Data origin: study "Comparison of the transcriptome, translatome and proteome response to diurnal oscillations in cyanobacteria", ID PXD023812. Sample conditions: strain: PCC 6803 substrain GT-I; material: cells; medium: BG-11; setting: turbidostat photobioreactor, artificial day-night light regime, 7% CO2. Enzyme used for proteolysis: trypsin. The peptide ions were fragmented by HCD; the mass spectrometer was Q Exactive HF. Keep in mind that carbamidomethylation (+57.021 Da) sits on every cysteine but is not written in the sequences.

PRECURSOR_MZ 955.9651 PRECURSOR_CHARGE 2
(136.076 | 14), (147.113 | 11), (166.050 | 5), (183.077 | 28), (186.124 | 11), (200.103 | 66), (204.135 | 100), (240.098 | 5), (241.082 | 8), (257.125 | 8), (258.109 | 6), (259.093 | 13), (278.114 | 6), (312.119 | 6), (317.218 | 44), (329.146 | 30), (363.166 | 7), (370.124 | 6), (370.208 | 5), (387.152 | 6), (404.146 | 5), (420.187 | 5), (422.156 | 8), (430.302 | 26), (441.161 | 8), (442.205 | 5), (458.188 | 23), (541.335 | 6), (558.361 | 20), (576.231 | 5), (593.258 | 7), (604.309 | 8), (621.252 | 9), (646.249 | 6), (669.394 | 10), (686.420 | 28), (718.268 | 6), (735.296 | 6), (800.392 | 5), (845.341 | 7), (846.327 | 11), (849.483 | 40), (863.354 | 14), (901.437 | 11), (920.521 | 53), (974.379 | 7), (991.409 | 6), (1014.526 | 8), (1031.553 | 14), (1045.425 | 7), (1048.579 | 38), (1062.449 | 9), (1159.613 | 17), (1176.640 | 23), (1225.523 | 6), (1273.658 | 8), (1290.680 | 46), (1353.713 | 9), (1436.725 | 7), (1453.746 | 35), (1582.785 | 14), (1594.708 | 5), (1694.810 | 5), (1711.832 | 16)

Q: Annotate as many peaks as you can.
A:
204.14,y(2)
200.10,b(2)
920.52,y(8)
1290.68,y(11)
317.22,y(3)
849.48,y(7)
1048.58,y(9)
1453.75,y(12)
329.15,b(3)
183.08,b(2)-NH3
686.42,y(6)
430.30,y(4)
458.19,b(4)
1176.64,y(10)
558.36,y(5)
1159.61,y(10)-NH3
1711.83,y(14)
1582.79,y(13)
136.08,imm(Y)
863.35,b(7)
1031.55,y(9)-NH3
259.09,internal EE
147.11,y(1)
846.33,b(7)-NH3
186.12,y(2)-H2O
669.39,y(6)-NH3
1062.45,b(9)
621.25,b(5)
1273.66,y(11)-NH3
241.08,internal EE-H2O
441.16,b(4)-NH3
422.16,internal EEY
257.13,internal QQ
974.38,b(8)-NH3
1045.43,b(9)-NH3
593.26,a(5)
845.34,b(7)-H2O
363.17,internal QAY
1436.73,y(12)-NH3
541.34,y(5)-NH3
991.41,b(8)
312.12,b(3)-NH3
258.11,internal QE
1225.52,b(10)
387.15,internal QEE
735.30,b(6)
718.27,b(6)-NH3
278.11,internal YN
370.21,internal QQL
404.15,internal EEY-H2O
240.10,internal QE-H2O
1694.81,y(14)-NH3
1594.71,b(13)
420.19,internal YQQ
442.21,internal NQQA

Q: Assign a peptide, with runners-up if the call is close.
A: AQEEYNQQAYQQLIGK (0.99)

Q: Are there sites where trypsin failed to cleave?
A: No.

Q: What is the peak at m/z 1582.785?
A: m/z 1582.785 corresponds to y(13), i.e. the last 13 residues (EYNQQAYQQLIGK), charge 1+.

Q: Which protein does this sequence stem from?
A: C4-dicarboxylase binding protein (dctP, P73589), residues 305 to 320.

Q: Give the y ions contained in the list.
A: y1, y2, y3, y4, y5, y6, y7, y8, y9, y10, y11, y12, y13 and y14.